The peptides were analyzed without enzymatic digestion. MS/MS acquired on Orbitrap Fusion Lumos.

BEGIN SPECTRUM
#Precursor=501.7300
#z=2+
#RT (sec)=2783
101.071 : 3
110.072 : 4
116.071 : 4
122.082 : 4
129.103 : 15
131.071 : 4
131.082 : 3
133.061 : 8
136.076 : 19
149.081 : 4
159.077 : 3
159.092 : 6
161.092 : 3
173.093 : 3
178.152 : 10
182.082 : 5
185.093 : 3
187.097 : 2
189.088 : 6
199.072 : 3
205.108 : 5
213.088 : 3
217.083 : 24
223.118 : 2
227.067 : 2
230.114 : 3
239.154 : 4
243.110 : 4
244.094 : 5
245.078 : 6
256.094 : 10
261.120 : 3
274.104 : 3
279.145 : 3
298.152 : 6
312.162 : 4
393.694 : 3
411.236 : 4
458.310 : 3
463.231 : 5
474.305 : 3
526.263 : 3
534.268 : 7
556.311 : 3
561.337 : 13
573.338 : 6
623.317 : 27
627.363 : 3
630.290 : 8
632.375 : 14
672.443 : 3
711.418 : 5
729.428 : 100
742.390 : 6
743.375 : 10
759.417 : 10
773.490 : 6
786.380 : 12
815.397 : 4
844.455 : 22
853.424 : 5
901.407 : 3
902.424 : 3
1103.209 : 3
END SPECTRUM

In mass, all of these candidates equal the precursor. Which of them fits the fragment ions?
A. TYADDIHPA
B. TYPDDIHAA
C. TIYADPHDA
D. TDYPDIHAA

The answer is TDYPDIHAA, option D. Matched b and y ions by option: 1 for A, 5 for B, 1 for C and 10 for D.

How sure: 0.99
Peak identities:
- 623.317: y6
- 217.083: b2
- 136.076: Imm-Y
- 786.380: y7
- 534.268: internal PDIHA
- 298.152: y3
- 189.088: a2
- 463.231: internal PDIH
- 110.072: Imm-H
- 312.162: y6++
- 411.236: y4
- 199.072: b2-H2O
- 901.407: y8
- 393.694: y7++
- 161.092: y2
- 526.263: y5
Probably co-isolated: DEWKAIQN, charge 2, m/z 502.25; its peaks: y1 133.061, b2 245.078, y2 261.120, y5 573.338, b5 630.290, b6 743.375, y6 759.417